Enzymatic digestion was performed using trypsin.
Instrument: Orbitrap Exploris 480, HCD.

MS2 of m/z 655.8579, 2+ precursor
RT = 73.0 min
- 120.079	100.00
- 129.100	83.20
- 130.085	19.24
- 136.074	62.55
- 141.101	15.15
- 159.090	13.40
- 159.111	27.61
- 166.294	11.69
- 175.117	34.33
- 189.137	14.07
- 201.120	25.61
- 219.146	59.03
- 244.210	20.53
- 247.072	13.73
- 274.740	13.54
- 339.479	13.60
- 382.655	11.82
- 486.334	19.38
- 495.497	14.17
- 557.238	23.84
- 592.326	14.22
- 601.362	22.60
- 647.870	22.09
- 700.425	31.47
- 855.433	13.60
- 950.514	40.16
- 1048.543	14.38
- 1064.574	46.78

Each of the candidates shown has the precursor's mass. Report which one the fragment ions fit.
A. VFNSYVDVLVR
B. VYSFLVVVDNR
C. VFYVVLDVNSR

Chosen: A (VFNSYVDVLVR). Looking at matched b and y ions, we get 6 for A, 1 for B and 2 for C.

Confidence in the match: 99%
Peaks accounted for:
120.079	immonium F
136.074	immonium Y
175.117	y1
219.146	a2
486.334	y4
601.362	y5
700.425	y6
950.514	y8
1064.574	y9